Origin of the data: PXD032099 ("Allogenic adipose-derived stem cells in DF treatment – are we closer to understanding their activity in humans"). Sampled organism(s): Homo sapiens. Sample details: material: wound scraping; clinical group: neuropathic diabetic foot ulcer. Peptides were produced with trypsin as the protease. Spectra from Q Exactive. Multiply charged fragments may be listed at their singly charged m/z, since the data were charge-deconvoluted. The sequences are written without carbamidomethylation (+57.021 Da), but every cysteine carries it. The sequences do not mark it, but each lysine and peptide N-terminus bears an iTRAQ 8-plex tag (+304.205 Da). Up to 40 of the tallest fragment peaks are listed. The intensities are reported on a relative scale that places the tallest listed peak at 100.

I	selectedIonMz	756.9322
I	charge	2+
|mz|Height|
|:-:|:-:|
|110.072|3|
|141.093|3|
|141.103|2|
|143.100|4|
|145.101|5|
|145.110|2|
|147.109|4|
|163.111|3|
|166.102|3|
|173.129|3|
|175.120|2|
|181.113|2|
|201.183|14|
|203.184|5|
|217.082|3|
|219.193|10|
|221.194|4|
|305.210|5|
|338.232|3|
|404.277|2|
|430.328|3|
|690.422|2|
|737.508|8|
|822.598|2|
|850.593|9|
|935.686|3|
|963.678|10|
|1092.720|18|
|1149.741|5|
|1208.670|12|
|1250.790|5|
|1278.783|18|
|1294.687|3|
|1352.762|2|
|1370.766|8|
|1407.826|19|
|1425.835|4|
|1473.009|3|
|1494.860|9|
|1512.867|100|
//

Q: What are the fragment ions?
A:
737.508 → b1
850.593 → b2
963.678 → b3
1092.720 → b4
1149.741 → b5
1278.783 → b6
1407.826 → b7
217.082 → y2-H2O
822.598 → a2
935.686 → a3
1250.790 → a6
1512.867 → prec
305.210 → whole tag

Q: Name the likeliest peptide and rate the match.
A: KLLEGEES
Confidence: 99%

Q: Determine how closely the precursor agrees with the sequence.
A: The calculated m/z comes out at 756.9401, for an error of -10.4 ppm.

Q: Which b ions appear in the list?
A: b1, b2, b3, b4, b5, b6 and b7.

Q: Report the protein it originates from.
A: Keratin, type II cytoskeletal 7 (KRT7, P08729), residues 394 to 401; the same sequence is also encoded elsewhere (other genes: 4).